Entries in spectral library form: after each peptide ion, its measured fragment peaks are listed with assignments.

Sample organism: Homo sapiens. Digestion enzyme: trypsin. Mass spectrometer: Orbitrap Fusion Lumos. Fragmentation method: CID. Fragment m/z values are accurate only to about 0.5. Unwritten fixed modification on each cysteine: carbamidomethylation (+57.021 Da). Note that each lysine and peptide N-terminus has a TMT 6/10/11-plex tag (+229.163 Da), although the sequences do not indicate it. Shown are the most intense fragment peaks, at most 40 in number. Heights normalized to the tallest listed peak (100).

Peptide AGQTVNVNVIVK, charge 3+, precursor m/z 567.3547
(343.54,7%), (376.31,26%) y_1, (377.33,7%) y_1 M+1, (450.61,10%) b_7 2+ or y_6 2+, (475.43,40%) y_2,
(476.44,13%) y_2 M+1, (507.69,13%) b_8 2+ or y_7 2+, (524.50,2%), (532.05,4%), (534.45,17%),
(535.96,34%), (537.86,3%), (542.44,2%), (543.47,6%), (545.92,4%),
(548.18,3%), (549.03,3%), (550.10,3%), (556.20,4%), (557.26,100%) b_9 2+ or y_8 2+,
(558.92,8%), (561.95,7%), (588.51,32%) y_3, (589.51,18%), (590.80,2%),
(591.53,3%), (605.50,6%), (613.82,62%) b_10 2+, (638.87,4%), (654.71,4%),
(663.36,38%) b_11 2+, (686.44,3%) b_5, (687.45,4%) y_4, (688.65,3%), (772.18,6%),
(773.73,5%), (781.03,3%), (800.54,3%) b_6, (801.60,4%) y_5, (1113.76,3%) y_8
Posterior probability: 0.99

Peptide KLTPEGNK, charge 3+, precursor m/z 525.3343
(230.18,8%), (280.29,4%), (294.32,7%) b_1 2+, (336.81,7%), (350.79,17%) b_2 2+,
(376.37,7%) y_1, (378.54,3%), (379.32,24%), (387.28,33%) y_5 2+, (392.33,4%),
(401.35,100%) b_3 2+, (489.31,3%), (490.39,3%) y_2, (493.42,8%), (495.44,5%),
(500.46,5%), (504.28,4%), (505.25,3%), (507.30,3%), (510.75,34%),
(513.63,3%), (514.44,31%) b_5 2+, (516.60,15%), (519.51,26%) p-H2O 3+, (542.84,4%) b_6 2+,
(547.41,19%) y_3, (600.15,8%) b_7 2+, (608.97,6%), (673.09,9%), (676.49,5%) y_4,
(699.72,3%), (700.58,8%) b_2, (701.56,4%) b_2 M+1, (708.81,56%), (709.86,33%),
(710.57,21%), (773.55,61%) y_5, (774.48,6%) y_5 M+1, (801.68,8%) b_3, (874.54,5%) y_6
Posterior probability: 0.99

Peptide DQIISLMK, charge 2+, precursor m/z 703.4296
(230.21,19%), (345.21,35%) b_1, (376.37,49%) y_1, (445.18,8%), (447.33,12%),
(473.29,54%) b_2, (507.37,54%) y_2, (548.46,8%), (558.43,29%) a_3, (585.55,10%),
(586.42,100%) b_3, (620.48,27%) y_3, (624.65,9%), (630.21,14%), (671.51,30%) a_4,
(688.54,11%), (691.77,13%), (694.70,43%) p-H2O 2+, (707.50,17%) y_4, (755.54,11%),
(768.51,8%) b_5-H2O, (780.78,15%), (786.51,28%) b_5, (820.60,82%) y_5, (831.63,22%),
(858.10,16%), (881.61,20%) b_6-H2O, (883.21,21%), (899.62,31%) b_6, (933.73,34%) y_6,
(1030.64,25%) b_7, (1048.68,9%), (1061.76,39%) y_7, (1077.68,14%), (1176.78,23%),
(1247.82,42%), (1248.80,44%), (1249.82,19%), (1250.81,35%), (1251.83,28%)
Posterior probability: 0.99

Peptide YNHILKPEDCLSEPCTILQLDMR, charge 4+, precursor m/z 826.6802
(306.17,10%) y_2, (490.39,9%) b_2-NH3, (614.36,12%), (614.96,29%), (624.10,86%) y_10 2+,
(644.43,10%) b_3, (662.47,19%) y_5, (681.03,47%), (686.97,89%) b_13 3+, (719.31,12%) b_14 3+,
(770.10,16%), (772.74,13%) b_15 3+, (775.55,37%) y_6, (776.51,14%) y_6 M+1, (793.29,12%),
(800.24,40%), (802.52,13%), (806.42,15%) b_16 3+ or y_18-H2O 3+, (809.08,11%), (838.07,14%),
(844.05,13%) b_17 3+ or y_19-H2O 3+, (851.57,12%), (881.88,23%) b_18 3+ or y_20-H2O 3+, (888.59,10%) y_7, (921.43,9%) b_11 2+,
(924.46,27%) b_19 3+, (939.18,10%), (962.28,19%) b_20 3+, (965.32,13%) b_12 2+, (989.64,10%) y_8,
(990.65,10%) y_16 2+, (1000.46,21%) b_21 3+, (1020.80,10%) b_13-H2O 2+, (1029.58,63%) b_13 2+, (1030.19,100%),
(1246.67,30%) y_10, (1247.76,21%) y_10 M+1, (1265.42,9%) b_17 2+ or y_19-H2O 2+, (1286.78,8%), (1310.76,8%)
Posterior probability: 0.99

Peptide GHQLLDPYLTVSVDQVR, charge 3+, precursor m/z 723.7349
(276.73,6%) b_3 2+, (333.27,8%) b_4 2+, (389.74,9%) b_5 2+, (447.31,54%) b_6 2+, (517.30,16%) y_4,
(552.30,7%) b_3, (563.52,13%), (575.67,6%), (577.41,40%) b_8 2+, (616.41,17%) y_5,
(619.98,9%), (629.92,17%) y_11-H2O 2+, (633.89,51%) b_9 2+, (638.95,43%) y_11 2+, (675.53,100%) b_10-H2O 2+,
(684.41,33%) b_10 2+, (690.89,6%), (696.72,13%) y_12 2+, (702.46,7%), (703.44,71%) y_6,
(711.77,12%), (712.69,9%), (714.96,10%), (734.13,6%) b_11 2+, (768.45,14%) b_12-H2O 2+,
(777.53,17%) b_12 2+, (778.49,15%), (786.58,16%), (802.59,27%) y_7, (818.08,13%) b_13-H2O 2+,
(850.60,10%), (870.55,6%), (884.63,7%) b_14 2+, (893.65,67%) b_6, (903.61,42%) y_8,
(948.57,9%) b_15 2+, (998.17,17%) b_16 2+, (1016.71,14%) y_9, (1276.74,19%) y_11, (1391.81,6%) y_12
Posterior probability: 0.99